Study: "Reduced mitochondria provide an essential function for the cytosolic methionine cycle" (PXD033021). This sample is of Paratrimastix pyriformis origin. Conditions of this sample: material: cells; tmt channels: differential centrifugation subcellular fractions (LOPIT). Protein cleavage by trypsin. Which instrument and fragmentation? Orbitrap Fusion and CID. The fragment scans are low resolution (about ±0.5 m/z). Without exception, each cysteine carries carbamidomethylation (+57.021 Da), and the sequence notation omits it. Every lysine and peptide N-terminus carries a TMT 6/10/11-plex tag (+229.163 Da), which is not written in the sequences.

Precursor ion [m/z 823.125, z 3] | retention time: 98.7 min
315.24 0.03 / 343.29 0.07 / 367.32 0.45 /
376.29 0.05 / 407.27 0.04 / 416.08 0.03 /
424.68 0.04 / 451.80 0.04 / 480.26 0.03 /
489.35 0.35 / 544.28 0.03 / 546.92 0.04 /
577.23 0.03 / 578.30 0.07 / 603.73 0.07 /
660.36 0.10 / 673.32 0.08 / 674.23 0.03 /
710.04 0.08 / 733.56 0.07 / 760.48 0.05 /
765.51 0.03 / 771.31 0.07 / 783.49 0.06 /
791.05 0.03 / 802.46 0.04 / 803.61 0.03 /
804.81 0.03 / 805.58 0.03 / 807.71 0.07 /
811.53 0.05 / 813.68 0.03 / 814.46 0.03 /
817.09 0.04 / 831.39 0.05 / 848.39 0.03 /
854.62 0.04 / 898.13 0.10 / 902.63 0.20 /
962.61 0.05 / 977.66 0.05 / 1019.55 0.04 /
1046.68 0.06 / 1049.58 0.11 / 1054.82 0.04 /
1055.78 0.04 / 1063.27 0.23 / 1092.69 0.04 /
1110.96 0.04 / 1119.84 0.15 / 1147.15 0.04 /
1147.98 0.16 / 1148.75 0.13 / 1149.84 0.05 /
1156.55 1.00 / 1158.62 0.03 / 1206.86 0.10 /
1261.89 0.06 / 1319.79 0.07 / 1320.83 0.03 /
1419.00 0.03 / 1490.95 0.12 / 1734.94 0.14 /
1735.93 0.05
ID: ISNESAAFVLNDEDKK
ID confidence: 99%
PTMs: only the fixed ones; Theoretical neutral mass: 2466.3575 Da; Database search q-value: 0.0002; Order not shown by the fragments: E13-D14
Annotated peaks:
- y2^2, 367.32
- y4^2, 489.35
- y15^2, 1063.27
- b7, 902.63
- b14, 1734.94
- b12, 1490.95
- b8, 1049.58
- y12^2, 898.13
- y6, 1206.86
- y7^2, 660.36
- y8^2, 710.04
- b4, 673.32
- y7, 1319.79
- b1, 343.29
- y2, 733.56
- y9^2, 783.49
- b15^2, 1046.68
- b10, 1261.89
- y1, 376.29
- b14 M+1, 1735.93
- b6, 831.39
- b5, 760.48
- y13^2, 962.61
- y4, 977.66
- y14^2, 1019.55
- y5, 1092.69
- y11^2, 854.62
- b4 M+1, 674.23
- b6-NH3, 814.46
- y7 M+1, 1320.83
- y8, 1419.00
- a1, 315.24
- b3, 544.28